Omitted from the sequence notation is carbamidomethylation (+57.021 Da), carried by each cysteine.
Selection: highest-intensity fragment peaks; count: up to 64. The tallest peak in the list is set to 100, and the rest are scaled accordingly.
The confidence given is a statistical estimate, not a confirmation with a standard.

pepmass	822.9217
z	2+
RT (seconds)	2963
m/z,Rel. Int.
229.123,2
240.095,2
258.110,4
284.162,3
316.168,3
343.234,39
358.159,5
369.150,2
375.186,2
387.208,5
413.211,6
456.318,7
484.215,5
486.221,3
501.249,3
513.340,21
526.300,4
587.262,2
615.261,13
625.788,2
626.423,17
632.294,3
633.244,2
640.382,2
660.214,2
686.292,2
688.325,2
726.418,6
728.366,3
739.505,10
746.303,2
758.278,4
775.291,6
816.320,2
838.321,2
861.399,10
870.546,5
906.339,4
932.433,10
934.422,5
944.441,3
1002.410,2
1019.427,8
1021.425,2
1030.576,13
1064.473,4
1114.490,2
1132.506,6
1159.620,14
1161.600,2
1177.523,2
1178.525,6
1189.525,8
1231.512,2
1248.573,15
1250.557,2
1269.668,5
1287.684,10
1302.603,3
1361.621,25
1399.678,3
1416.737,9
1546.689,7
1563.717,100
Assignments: y3 at 343.23, y5 at 513.34, y6 at 626.42, y10 at 1159.62, y9 at 1030.58, b5 at 615.26, y11 at 1287.68, y7 at 739.51, y12 at 1416.74, b8 at 1019.43, b10 at 1189.53, y4 at 456.32, b6 at 775.29, b9 at 1132.51, y8 at 870.55, y11-H2O at 1269.67, b3 at 358.16, b6-NH3 at 758.28, b7 at 906.34, internal-EQ at 258.11, b11 at 1302.60, b4 at 486.22, b12 at 1399.68, b9-H2O at 1114.49
Proposed sequence: DLEQECMLLGIPVK (confidence 99%)
PTMs: only the fixed ones; Elemental formula: C71H121N17O23S2; Share of listed intensity explained: 45%; Cleavages seen: 11 of 13; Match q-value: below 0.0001; Measured neutral mass: 1643.829 Da

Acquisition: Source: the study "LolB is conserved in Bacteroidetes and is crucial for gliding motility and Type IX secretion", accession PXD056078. Taxonomy: Flavobacterium johnsoniae. Digestion of the proteins employed trypsin. Spectra were acquired on timsTOF Pro.